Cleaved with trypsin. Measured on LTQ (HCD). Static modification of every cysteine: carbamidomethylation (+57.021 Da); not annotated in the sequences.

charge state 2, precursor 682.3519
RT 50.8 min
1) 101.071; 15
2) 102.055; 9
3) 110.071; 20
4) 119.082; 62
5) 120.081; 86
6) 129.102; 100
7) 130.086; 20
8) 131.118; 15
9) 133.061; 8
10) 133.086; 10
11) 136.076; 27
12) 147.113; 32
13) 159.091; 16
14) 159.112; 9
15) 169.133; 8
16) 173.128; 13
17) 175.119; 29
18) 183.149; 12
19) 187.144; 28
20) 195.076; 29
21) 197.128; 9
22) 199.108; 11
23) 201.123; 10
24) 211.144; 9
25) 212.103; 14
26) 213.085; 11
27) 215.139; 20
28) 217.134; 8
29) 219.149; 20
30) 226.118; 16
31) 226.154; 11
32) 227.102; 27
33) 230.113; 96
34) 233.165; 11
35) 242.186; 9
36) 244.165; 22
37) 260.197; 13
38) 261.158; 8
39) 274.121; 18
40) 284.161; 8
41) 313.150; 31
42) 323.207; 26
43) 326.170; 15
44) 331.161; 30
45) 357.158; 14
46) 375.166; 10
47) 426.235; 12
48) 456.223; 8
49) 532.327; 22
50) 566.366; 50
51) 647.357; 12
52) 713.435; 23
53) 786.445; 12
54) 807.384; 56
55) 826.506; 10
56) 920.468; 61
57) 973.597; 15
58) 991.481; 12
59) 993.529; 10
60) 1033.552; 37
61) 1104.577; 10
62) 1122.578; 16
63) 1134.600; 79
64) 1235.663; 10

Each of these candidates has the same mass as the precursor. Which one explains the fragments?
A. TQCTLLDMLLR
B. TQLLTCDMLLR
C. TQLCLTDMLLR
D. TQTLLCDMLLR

D

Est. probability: 90%
Ion assignments: 101.071: imm. Q, 175.119: y1, 212.103: b2-H2O, 213.085: b2-NH3, 230.113: b2, 313.150: b3-H2O, 331.161: b3, 426.235: b4-H2O, 532.327: y4, 647.357: y5, 807.384: y6, 920.468: y7, 1033.552: y8, 1134.600: y9